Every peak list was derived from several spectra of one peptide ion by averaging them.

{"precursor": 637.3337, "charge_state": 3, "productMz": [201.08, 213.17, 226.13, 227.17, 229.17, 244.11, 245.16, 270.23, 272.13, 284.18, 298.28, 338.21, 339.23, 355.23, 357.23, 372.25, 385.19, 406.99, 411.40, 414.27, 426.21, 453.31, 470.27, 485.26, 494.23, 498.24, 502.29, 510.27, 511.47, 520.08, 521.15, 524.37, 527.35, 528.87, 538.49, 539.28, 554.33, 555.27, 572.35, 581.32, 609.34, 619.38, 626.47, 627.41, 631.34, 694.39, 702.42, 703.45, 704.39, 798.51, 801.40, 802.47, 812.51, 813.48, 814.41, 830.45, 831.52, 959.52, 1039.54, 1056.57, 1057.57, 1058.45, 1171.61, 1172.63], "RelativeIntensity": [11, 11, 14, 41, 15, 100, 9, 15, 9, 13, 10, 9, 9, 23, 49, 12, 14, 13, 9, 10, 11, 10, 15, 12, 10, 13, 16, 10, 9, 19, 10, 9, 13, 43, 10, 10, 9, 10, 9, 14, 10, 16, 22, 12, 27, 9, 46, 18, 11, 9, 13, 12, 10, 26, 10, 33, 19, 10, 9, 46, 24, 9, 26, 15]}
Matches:
1. DQLLGVIDPEQAENQIK	99%
Molecular formula: C82H136N22O30; Theoretical neutral mass: 1908.9793 Da; Backbone bonds with an ion: 12 of 16; Protein: Macrolide export protein MacA (macA, P75830); Position in protein: 86-102; Organism: Escherichia coli; Order not fixed by the main ion series: D1-Q2, N14-K17
Ion assignments: 502.29: y4+, 631.34: y5+, 702.42: y6+, 830.45: y7+, 959.52: y8+, 1056.57: y9+, 528.87: y9++, 1171.61: y10+, 244.11: b2+, 357.23: b3+, 470.27: b4+, 527.35: b5+, 626.47: b6+, 485.26: y4-NH3+, 813.48: y7-NH3+, 1039.54: y9-NH3+, 226.13: b2-H2O+, 339.23: b3-H2O+, 453.31: b4-NH3+, 510.27: b5-NH3+, 609.34: b6-NH3+, 703.45: y6+ isotope, 814.41: y7-NH3+ isotope, 831.52: y7+ isotope, 1057.57: y9+ isotope, 1172.63: y10+ isotope

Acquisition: Taxonomy: Escherichia coli. Peptides were fragmented with HCD. MS2 resolution: low (0.5 m/z tolerance).